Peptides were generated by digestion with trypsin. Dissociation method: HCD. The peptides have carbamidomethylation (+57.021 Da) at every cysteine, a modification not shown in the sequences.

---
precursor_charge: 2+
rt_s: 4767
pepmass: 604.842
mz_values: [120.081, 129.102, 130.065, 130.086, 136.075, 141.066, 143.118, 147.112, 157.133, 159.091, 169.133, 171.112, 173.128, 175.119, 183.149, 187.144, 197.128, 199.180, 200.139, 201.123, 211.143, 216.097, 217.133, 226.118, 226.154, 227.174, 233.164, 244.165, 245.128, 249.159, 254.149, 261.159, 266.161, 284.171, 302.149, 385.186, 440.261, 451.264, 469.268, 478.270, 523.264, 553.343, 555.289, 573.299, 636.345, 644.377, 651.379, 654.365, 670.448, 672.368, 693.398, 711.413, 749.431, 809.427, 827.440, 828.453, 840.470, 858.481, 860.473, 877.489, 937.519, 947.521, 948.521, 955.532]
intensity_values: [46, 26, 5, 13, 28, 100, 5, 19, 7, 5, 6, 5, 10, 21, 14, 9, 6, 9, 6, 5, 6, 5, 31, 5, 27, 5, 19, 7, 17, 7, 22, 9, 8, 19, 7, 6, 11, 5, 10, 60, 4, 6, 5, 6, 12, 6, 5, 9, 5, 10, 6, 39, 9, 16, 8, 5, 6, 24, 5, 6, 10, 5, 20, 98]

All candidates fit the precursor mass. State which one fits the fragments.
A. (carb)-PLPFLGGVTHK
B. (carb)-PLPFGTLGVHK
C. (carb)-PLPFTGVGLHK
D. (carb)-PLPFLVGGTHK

Answer: B, (carb)-PLPFGTLGVHK. Matched b and y ions stand at 8 for A, 11 for B, 9 for C and 8 for D.

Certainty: 0.99
Labelled peaks: {"120.081": "imm. F", "129.102": "y1-18", "130.086": "y1-17", "141.066": "b1", "143.118": "int(LG-28)", "147.112": "y1", "171.112": "int(LG)", "183.149": "int(LP-28)", "211.143": "int(LP)", "217.133": "int(PF-28)", "226.154": "a2", "245.128": "int(PF)", "254.149": "b2", "266.161": "y2-18", "284.171": "y2", "302.149": "int(PFG)", "440.261": "y4", "469.268": "y9-18^2+", "478.270": "y9^2+", "553.343": "y5", "555.289": "b5", "573.299": "int(PFGTLG)", "693.398": "y7-18", "711.413": "y7", "840.470": "y8-18", "858.481": "y8", "937.519": "y9-18", "955.532": "y9"}